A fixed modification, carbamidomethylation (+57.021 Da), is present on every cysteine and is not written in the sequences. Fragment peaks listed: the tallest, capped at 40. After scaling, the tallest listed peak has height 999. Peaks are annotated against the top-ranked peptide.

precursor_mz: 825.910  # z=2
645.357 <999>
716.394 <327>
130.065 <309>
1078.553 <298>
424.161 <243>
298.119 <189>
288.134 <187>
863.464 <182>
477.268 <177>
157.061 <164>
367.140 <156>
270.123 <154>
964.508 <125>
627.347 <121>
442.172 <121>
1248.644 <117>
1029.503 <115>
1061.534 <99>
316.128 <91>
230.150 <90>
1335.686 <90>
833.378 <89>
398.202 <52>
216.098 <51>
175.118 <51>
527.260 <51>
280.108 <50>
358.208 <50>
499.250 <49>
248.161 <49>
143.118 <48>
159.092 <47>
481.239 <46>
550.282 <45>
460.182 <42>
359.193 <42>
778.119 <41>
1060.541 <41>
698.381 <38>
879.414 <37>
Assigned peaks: 248.161 (y2 +TK); 477.268 (y4 +TQ); 645.357 (y6 +PA); 716.394 (y7 +A); 863.464 (y8 +F); 964.508 (y9 +T); 1078.553 (y10 +N); 1248.644 (y12 +GI); 1335.686 (y13 +S); 316.128 (b2 +EW); 460.182 (b4 +SG); 230.150 (y2-H2O); 358.208 (y3-H2O); 359.193 (y3-NH3); 627.347 (y6-H2O); 698.381 (y7-H2O); 1060.541 (y10-H2O); 1061.534 (y10-NH3); 298.119 (b2-H2O); 442.172 (b4-H2O); 288.134 (a2); 216.098 (int(NT)); 398.202 (int(PATQ)); 499.250 (int(PATQT)); 159.092 (imm. W)
Candidate sequences:
  EWSGINTFAPATQTK - confident, 99%
Bond coverage: 10 of 14; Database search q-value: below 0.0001

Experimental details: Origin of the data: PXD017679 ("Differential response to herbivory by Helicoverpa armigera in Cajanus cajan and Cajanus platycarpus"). The specimen is from Cajanus cajan. Sample conditions: material: leaf. Digestion protease: trypsin. Measurements were performed with Q Exactive HF as the instrument.